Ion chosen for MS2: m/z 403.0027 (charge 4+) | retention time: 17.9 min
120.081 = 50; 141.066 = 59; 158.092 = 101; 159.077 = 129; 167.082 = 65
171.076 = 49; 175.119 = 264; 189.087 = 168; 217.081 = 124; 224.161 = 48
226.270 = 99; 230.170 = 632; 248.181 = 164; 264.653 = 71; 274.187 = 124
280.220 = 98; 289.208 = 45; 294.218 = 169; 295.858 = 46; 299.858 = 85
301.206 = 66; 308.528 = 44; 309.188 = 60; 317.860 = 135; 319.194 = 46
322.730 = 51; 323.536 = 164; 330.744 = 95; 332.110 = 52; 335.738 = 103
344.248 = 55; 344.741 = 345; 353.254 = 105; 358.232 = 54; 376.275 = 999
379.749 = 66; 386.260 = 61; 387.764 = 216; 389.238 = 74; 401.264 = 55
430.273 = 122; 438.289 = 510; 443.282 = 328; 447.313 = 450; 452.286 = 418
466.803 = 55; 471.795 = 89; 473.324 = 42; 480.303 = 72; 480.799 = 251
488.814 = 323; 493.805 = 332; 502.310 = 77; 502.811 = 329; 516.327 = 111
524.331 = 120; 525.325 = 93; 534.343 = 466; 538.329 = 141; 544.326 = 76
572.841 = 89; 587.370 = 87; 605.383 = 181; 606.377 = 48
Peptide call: (tmt)-K(tmt)TNTTASAK(tmt) [99%]
Modified residues: a TMT 6/10/11-plex tag on the N-terminus, a TMT 6/10/11-plex tag on K1 and a TMT 6/10/11-plex tag on K9 | Formula: C61[13C]12H128N15[15N]3O21 | Theoretical neutral mass: 1607.9815 Da | Matched intensity: 52% | Bond coverage: 7 of 8 | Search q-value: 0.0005
Fragment matches:
376.275  y1
447.313  y2
224.161  y2++
534.343  y3
605.383  y4
294.218  b1++
344.741  b2++
452.286  b4++
502.811  b5++
538.329  b6++
587.370  y4-H2O
335.738  b2-H2O++
443.282  b4-H2O++
493.805  b5-H2O++
572.841  b7-H2O++
141.066  int(AS-H2O)
159.077  int(AS)
230.170  intact tag

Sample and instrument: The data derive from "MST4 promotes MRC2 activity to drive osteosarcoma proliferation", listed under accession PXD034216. The sample under study is from Homo sapiens. Digestion protease: trypsin. Tandem mass spectra were obtained on Orbitrap Fusion by means of HCD fragmentation.